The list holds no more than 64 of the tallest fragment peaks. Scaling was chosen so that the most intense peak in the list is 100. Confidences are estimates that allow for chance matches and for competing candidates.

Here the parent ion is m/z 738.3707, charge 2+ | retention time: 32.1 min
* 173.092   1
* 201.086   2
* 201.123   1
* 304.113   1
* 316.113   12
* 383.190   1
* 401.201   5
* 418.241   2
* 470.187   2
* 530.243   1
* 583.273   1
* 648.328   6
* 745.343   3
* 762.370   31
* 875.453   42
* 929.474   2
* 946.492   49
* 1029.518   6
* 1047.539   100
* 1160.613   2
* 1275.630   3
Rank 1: AEDITAINTESGVR, very high, 99%
Modified residues: none
Order taken from the database: A1-E2, T9-E10, S11-R14
Assignments: 173.092 [a2], 201.086 [b2], 316.113 [b3], 401.201 [DITA internal], 418.241 [y4], 530.243 [b5], 583.273 [b6-H2O], 648.328 [y6], 745.343 [y7-NH3], 762.370 [y7], 875.453 [y8], 946.492 [y9], 1047.539 [y10], 1160.613 [y11]

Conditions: enzyme=trypsin. The instrument in this experiment was Q Exactive.